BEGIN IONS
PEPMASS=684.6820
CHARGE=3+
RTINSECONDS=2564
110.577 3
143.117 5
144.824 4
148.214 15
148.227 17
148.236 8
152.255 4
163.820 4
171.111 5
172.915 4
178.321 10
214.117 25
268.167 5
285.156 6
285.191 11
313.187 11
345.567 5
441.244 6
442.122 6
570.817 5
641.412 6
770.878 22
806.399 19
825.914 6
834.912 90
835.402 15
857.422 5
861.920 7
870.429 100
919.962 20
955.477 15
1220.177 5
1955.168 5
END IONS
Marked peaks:
870.429: y18++
834.912: y17++
214.117: b3+
770.878: y15++
919.962: y19++
806.399: y16++
955.477: y20++
313.187: b4+
285.191: a4+
861.920: y18-NH3++
441.244: b6+
143.117: internal AV-CO
171.111: internal AV
Assignment: AAAVAGAGNGAFGEHNPLSGRK
ID confidence: 0.90
Other possibilities: none found
Monoisotopic mass: 2051.0297 Da
Bonds covered: 6 of 21
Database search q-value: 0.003
Termini: one end was not made by the enzyme
Residues whose order the peaks leave open: G8-K22

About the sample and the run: Species in the dataset: Yarrowia lipolytica and Rhodotorula toruloides. The sample: strain: IFO0880; material: cells; method: label-free data-dependent acquisition, Orbitrap Fusion Lumos. Proteins were cut into peptides with trypsin. The experiment used HCD for fragmentation.